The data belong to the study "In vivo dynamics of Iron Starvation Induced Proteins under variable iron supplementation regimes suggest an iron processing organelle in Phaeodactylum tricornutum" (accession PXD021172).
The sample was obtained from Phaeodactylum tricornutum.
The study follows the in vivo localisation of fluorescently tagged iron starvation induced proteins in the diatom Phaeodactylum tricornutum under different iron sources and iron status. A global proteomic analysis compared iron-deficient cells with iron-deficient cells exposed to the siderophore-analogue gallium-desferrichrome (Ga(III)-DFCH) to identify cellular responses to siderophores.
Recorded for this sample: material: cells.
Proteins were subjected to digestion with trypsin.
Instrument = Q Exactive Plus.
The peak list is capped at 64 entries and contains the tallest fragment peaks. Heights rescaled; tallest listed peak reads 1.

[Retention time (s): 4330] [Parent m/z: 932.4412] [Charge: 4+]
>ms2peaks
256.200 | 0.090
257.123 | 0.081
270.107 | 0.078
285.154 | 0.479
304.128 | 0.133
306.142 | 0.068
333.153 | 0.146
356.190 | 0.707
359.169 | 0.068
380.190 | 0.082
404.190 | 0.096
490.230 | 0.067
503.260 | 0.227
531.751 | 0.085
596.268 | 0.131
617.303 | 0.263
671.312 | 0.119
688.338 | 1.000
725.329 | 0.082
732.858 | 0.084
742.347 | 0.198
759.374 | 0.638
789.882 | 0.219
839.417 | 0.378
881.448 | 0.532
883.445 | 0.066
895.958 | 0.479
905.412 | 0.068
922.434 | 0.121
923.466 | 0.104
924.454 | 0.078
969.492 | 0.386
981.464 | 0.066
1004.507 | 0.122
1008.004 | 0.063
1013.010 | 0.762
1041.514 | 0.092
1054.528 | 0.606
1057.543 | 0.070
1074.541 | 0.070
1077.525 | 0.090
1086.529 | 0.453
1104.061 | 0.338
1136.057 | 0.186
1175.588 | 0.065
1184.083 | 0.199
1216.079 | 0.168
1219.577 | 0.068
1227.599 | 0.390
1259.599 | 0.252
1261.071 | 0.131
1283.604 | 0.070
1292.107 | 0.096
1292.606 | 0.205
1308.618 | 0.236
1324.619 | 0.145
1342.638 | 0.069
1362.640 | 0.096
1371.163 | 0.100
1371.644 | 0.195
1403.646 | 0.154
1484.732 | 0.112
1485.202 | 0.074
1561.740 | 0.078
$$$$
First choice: [Carbamidomethyl]-INAFNAAYGTESC[Carbamidomethyl]VM[Oxidation]SFIVNRPSNEPGFYLER
How sure: 0.75
Marked peaks: 257.123 = int NAA; 285.154 = b2; 306.142 = int AAY; 333.153 = int NAF; 356.190 = b3; 404.190 = int AFNA; 503.260 = b4; 617.303 = b5; 671.312 = b6-17; 688.338 = b6; 732.858 = y12^2; 742.347 = b7-17; 759.374 = b7; 789.882 = y13^2; 839.417 = y14^2; 881.448 = y7; 895.958 = y15^2; 905.412 = b8-17; 922.434 = b8; 969.492 = y16^2; 1004.507 = y17-17^2; 1013.010 = y17^2; 1054.528 = y18-64^2; 1077.525 = y18-18^2; 1086.529 = y18^2; 1104.061 = y19-64^2; 1136.057 = y19^2; 1184.083 = y20-64^2; 1216.079 = y20^2; 1227.599 = y21-64^2; 1259.599 = y21^2; 1308.618 = y11; 1561.740 = y13-17